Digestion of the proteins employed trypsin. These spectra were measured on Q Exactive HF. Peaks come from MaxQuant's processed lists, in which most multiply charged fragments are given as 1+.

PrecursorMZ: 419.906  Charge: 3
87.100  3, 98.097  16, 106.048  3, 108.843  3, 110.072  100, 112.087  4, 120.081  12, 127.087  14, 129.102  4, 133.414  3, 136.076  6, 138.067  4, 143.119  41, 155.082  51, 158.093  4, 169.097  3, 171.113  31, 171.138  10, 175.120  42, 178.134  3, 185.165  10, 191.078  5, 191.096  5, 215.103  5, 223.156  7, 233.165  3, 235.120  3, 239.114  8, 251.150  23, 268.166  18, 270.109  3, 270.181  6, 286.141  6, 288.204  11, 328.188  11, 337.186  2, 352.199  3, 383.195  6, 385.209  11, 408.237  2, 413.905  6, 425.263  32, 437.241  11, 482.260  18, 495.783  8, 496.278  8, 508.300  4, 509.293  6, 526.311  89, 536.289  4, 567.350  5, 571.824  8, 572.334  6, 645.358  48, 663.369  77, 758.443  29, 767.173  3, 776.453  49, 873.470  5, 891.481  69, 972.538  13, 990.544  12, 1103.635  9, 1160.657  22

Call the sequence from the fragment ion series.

In neutral form, the 3+ precursor at m/z 419.906 has a mass of 1256.696 Da.

y-ion ladder, read starting at the C-terminus, from H2O plus a proton (19.018):
y1 175.120: +156.102 = R
y2 288.204: +113.084 = L/I
y3 425.263: +137.059 = H
y4 526.311: +101.048 = T
y5 663.369: +137.058 = H
y6 776.453: +113.084 = L/I
y7 891.481: +115.028 = D
y8 990.544: +99.063 = V
y9 1103.635: +113.091 = L/I
y10 1160.657: +57.022 = G
Going from the last y ion to the whole peptide (MH+): 97.05 = P

The b-ion series, read from the N-terminus, with a start of 1.007 (one proton):
b2 155.082: +154.075 = maybe G + P; order not shown
b3 268.166: +113.084 = L/I
b5 482.260: +214.094 = maybe D + V; order not shown

The peptide that matches is PGLVDLHTHLR, with a calculated mass of 1256.699 Da. The masses do not tell L from I, so that choice is not read from the ladders.

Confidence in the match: almost certain, 99%
Interpreted peaks: 175.120 = y1 | 288.204 = y2 | 425.263 = y3 | 526.311 = y4 | 663.369 = y5 | 776.453 = y6 | 891.481 = y7 | 990.544 = y8 | 495.783 = y8^2 | 1103.635 = y9 | 1160.657 = y10 | 155.082 = b2 | 268.166 = b3 | 482.260 = b5 | 158.093 = y1-NH3 | 408.237 = y3-NH3 | 508.300 = y4-H2O | 645.358 = y5-H2O | 758.443 = y6-H2O | 873.470 = y7-H2O | 437.241 = y7-H2O^2 | 972.538 = y8-H2O | 571.824 = y10-H2O^2 | 127.087 = a2 | 413.905 = precursor-H2O^3 | 143.119 = int. GL-CO | 171.113 = int. GL | 215.103 = int. VD | 223.156 = int. LH-CO | 239.114 = int. HT | 251.150 = int. LH | 270.181 = int. GLV | 328.188 = int. LVD | 352.199 = int. LHT | 385.209 = int. GLVD | 110.072 = H immonium | 112.087 = R-NH3 immonium